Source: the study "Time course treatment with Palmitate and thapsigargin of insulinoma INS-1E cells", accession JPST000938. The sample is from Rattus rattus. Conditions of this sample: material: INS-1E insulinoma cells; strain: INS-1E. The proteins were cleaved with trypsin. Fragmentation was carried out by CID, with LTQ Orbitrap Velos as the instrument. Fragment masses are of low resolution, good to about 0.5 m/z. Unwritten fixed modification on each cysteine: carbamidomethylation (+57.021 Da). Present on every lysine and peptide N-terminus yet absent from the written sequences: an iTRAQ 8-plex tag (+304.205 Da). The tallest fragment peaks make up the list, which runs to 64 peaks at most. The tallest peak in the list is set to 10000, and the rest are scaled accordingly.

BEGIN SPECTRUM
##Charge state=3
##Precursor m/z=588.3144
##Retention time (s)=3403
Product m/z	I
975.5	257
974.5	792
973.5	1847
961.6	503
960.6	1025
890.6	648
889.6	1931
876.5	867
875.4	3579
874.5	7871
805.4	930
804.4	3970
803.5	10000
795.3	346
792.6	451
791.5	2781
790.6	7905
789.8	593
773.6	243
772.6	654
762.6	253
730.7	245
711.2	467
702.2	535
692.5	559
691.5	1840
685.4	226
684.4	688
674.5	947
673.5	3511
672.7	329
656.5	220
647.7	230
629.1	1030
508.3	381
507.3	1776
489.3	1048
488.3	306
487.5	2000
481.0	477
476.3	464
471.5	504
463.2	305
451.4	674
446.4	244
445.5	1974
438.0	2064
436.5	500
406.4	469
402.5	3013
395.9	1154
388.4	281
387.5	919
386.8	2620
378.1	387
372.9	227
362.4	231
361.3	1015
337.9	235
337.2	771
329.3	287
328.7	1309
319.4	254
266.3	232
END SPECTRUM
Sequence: none found
Observed mass: 1761.921 Da